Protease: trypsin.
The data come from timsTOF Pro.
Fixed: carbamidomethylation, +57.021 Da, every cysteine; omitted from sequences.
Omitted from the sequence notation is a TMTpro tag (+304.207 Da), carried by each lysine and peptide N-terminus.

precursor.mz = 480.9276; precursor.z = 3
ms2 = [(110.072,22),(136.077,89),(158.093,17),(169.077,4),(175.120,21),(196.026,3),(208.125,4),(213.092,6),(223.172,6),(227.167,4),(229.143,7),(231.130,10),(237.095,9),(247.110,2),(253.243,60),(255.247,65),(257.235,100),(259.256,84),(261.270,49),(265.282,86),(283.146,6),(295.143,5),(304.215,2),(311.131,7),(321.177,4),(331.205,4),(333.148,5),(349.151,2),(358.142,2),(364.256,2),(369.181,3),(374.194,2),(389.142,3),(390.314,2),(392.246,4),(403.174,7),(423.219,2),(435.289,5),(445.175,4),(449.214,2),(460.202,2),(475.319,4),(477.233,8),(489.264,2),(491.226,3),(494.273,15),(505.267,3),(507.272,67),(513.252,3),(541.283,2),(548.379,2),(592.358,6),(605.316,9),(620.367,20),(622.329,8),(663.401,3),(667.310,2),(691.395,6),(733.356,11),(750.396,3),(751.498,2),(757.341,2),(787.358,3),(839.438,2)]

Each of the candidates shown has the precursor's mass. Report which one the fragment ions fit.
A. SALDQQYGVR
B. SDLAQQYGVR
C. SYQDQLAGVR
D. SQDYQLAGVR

B

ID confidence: 0.99
Explained peaks: [(175.120, "y_1"), (331.205, "y_3"), (494.273, "y_4"), (622.329, "y_5"), (750.396, "y_6"), (392.246, "b_1"), (507.272, "b_2"), (620.367, "b_3"), (691.395, "b_4"), (158.093, "y_1-NH3"), (605.316, "y_5-NH3"), (733.356, "y_6-NH3"), (489.264, "b_2-H2O"), (364.256, "a_1"), (592.358, "a_3"), (663.401, "a_4"), (349.151, "int QYG"), (491.226, "int AQQY"), (136.077, "imm Y")]